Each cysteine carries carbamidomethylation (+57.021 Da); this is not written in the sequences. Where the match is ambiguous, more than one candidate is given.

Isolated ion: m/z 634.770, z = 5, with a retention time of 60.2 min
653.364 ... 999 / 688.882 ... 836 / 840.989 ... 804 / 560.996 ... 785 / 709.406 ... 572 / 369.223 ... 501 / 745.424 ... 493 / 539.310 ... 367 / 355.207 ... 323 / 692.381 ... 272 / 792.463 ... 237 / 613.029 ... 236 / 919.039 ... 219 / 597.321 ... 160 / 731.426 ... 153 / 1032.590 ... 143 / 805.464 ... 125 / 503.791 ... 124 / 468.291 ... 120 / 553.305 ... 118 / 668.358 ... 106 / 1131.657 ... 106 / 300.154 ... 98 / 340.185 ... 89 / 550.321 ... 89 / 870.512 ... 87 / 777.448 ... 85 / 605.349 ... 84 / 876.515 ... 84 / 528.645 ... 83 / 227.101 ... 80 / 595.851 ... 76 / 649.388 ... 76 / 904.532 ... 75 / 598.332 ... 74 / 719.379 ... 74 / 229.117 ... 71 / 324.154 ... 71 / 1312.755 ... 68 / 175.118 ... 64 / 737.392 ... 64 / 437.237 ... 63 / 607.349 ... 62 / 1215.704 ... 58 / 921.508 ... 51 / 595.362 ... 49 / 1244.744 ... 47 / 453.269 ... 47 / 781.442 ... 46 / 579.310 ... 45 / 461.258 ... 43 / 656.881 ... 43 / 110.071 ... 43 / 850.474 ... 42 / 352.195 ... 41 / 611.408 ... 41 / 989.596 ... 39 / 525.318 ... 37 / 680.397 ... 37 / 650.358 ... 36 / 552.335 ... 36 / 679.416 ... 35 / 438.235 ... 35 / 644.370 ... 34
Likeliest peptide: RRLPADPSLALDALPPELLVQVLSHVPPR (confident, 99%)
Modified residues: none
Elemental formula: C144H241N41O39
Monoisotopic mass: 3168.8135 Da
Explained intensity: 80%
Cleavages seen: 19 of 28
Protein: F-box only protein 17 (FBXO17, Q96EF6)
Position in protein: 8-36
Precursor neutral mass: 3168.814 Da
Order taken from the database: R1-D6, P7-L9, P16-E17
Explained peaks:
653.364 → b12 2+
688.882 → b13 2+
840.989 → y15 2+
560.996 → y15 3+
709.406 → b6
369.223 → y3
745.424 → b14 2+
539.310 → b10 2+
355.207 → b6 2+
692.381 → y6
792.463 → y14 2+
597.321 → int PSLALD
1032.590 → y9
805.464 → y7
503.791 → b9 2+
468.291 → y4
1131.657 → y10
300.154 → int ALD
340.185 → int PEL
550.321 → int PPELL
605.349 → y5
528.645 → y14 3+
227.101 → int PE
595.851 → b11 2+
649.388 → int PPELLV
904.532 → y8
229.117 → int LD
324.154 → int PPE
175.118 → y1
437.237 → int LPPE
1244.744 → y11
453.269 → int PELL
110.071 → immonium H
352.195 → y3-NH3
680.397 → int PELLVQ
552.335 → int PELLV
679.416 → y12 2+

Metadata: Source species: Homo sapiens. Peptides were produced with trypsin as the protease. The data were collected using HCD fragmentation.